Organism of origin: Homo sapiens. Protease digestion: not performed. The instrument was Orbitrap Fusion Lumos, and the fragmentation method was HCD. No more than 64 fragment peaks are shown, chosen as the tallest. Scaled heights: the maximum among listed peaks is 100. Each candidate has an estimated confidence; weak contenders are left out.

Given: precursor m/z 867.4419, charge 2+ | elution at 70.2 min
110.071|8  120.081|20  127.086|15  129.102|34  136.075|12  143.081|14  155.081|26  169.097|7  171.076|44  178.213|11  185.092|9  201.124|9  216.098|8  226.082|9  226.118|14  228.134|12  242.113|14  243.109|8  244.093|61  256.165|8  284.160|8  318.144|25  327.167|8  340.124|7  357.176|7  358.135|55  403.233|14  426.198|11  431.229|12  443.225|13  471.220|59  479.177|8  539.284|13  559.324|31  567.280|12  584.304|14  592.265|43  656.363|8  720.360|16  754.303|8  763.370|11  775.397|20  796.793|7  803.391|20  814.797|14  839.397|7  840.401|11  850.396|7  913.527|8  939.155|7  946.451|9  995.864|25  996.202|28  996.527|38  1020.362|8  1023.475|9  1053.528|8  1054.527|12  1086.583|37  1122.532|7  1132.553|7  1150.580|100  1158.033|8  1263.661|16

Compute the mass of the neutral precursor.
Evaluating 2 × (m/z − 1.00728) gives 1732.869 Da.

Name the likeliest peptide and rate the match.
NENLLPGYLKPETM(+15.99)V
Confidence in the match: almost certain

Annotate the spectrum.
int PG-CO (127.09); imm. Y (136.08); int PG (155.08); y(2)-CH4SO (201.12); a(2) (216.10); b(2)-H2O (226.08); int NL (228.13); b(2) (244.09); int PGY (318.14); b(3)-H2O (340.12); int ENL (357.18); b(3) (358.14); int LPGY (431.23); a(4) (443.23); b(4) (471.22); int PGYLK (559.32); b(5)-NH3 (567.28); b(5) (584.30); y(5) (592.27); y(6)-CH4SO (656.36); y(6) (720.36); y(9) (1053.53); y(10)-CH4SO (1086.58); y(10) (1150.58); y(11) (1263.66)

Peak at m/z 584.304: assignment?
m/z 584.304 is labelled b(5), which refers to the first 5 residues (NENLL), charge 1+.

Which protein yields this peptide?
Serine beta-lactamase-like protein LACTB, mitochondrial (LACTB, P83111), residues 427 to 441.

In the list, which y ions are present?
y5, y6, y9, y10 and y11.

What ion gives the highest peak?
The identity of the m/z 1150.580 peak is y(10): the last 10 residues (PGYLKPETMV), charge 1+.